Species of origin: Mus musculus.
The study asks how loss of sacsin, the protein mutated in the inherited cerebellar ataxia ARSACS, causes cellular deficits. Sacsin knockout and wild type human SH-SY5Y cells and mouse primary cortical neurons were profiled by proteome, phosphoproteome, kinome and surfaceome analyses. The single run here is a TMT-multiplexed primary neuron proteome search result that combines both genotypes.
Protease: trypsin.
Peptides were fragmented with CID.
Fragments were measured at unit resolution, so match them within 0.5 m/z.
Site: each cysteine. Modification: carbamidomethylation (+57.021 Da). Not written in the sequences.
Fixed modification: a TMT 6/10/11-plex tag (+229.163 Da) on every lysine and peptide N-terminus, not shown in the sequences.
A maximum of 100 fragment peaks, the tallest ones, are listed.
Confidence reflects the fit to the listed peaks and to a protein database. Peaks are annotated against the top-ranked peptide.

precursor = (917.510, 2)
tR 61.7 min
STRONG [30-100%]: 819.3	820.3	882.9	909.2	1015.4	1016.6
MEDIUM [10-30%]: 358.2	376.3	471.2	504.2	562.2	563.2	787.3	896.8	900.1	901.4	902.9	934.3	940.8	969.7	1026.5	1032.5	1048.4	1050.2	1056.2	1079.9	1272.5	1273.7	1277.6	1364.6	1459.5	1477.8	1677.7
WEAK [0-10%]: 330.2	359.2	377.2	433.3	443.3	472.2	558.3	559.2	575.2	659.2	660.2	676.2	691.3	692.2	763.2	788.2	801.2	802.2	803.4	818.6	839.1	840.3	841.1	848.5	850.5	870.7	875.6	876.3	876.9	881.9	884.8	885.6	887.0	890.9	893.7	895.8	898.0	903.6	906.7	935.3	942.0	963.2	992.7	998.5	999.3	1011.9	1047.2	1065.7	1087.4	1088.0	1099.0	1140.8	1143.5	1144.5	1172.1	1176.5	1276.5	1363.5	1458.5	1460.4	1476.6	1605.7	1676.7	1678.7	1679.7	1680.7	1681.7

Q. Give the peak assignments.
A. 376.3: y1 +K, 562.2: y2 +W, 691.3: y3 +E, 819.3: y4 +Q, 934.3: y5 +D, 1276.5: y8 +TQL, 1363.5: y9 +S, 1476.6: y10 +I, 358.2: b1 +Q, 471.2: b2 +I, 558.3: b3 +S, 659.2: b4 +T, 787.3: b5 +Q, 1015.4: b7 +LD, 1143.5: b8 +Q, 1272.5: b9 +E, 802.2: y4-17, 998.5: b7-17, 330.2: a1, 443.3: a2, 377.2: y1 isotope, 559.2: b3 isotope, 692.2: y3 isotope, 788.2: b5 isotope, 803.4: y4-17 isotope

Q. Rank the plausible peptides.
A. QISTQLDQEWK
Match confidence: 99%
Competing matches: n/a